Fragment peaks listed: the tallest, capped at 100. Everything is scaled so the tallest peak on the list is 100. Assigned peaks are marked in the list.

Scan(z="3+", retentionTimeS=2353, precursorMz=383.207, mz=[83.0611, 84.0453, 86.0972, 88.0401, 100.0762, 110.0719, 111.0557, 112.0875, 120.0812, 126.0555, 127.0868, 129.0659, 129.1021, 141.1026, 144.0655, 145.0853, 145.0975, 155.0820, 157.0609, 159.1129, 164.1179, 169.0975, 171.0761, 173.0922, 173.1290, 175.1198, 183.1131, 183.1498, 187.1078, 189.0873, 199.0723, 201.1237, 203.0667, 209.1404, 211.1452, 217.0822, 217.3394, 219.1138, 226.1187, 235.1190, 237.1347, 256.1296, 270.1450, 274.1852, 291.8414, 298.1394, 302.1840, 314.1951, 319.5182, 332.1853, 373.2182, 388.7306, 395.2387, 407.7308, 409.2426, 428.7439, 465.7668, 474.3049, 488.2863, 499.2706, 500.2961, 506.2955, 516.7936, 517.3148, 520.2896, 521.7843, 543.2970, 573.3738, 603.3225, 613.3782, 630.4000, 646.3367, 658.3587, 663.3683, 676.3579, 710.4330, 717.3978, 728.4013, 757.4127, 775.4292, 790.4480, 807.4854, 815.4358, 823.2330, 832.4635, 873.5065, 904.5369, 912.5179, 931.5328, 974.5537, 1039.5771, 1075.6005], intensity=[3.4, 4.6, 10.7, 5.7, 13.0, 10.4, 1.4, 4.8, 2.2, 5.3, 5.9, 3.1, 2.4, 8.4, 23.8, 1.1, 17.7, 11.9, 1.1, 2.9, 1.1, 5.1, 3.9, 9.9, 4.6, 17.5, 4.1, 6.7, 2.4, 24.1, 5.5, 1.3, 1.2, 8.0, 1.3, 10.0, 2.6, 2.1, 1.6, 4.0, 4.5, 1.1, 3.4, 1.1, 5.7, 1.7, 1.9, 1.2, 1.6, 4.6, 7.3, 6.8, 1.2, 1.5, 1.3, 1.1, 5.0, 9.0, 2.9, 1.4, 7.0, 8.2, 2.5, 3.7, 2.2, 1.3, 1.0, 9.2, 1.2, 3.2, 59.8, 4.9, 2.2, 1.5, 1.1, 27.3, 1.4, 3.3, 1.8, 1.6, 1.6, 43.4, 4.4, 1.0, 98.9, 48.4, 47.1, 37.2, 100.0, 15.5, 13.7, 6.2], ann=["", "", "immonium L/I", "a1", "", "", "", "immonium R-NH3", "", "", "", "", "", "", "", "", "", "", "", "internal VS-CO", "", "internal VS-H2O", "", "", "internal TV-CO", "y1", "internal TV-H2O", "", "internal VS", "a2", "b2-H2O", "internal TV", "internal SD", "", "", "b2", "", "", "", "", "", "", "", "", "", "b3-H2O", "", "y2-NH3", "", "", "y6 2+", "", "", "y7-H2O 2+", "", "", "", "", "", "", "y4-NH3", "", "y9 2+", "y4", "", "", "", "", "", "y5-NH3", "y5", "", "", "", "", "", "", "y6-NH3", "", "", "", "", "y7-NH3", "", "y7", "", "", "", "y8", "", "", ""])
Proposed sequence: DTVSDLSVRR
Estimated probability: 99%
Formula: C46H82N16O18; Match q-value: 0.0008; Order taken from the database: S7-R9

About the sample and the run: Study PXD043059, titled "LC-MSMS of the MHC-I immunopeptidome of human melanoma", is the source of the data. The sample was taken from Homo sapiens. The sample: extract: MHC class I immunoprecipitated peptides. Was there a digestion step? No, the peptides were measured without protease treatment. The instrument was orbitrap.